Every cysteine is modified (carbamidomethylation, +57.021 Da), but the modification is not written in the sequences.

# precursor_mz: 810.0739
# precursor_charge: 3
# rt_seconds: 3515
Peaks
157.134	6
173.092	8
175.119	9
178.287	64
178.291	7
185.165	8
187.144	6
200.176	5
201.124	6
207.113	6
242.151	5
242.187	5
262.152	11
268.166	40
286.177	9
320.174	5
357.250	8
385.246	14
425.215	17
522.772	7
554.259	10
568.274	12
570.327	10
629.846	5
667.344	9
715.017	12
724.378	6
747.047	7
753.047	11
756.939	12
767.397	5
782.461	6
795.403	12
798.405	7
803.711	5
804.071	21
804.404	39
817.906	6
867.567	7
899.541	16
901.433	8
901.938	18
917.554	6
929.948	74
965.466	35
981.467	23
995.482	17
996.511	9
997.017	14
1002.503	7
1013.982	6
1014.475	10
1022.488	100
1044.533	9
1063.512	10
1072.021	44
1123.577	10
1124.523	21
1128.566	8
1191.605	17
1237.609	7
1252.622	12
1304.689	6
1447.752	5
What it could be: no reliable match
Observed mass: 2427.200 Da

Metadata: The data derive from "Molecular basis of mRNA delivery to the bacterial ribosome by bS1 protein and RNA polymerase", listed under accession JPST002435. This sample is of Escherichia coli origin. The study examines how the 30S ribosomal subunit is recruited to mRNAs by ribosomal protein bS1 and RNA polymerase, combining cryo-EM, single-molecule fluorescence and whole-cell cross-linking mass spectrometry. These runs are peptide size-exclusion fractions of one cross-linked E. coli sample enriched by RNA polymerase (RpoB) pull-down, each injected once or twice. Recorded for this sample: fraction: peptide SEC fraction 8. Peptides were produced with trypsin as the protease. How were the spectra acquired? On Orbitrap Fusion Lumos, using HCD.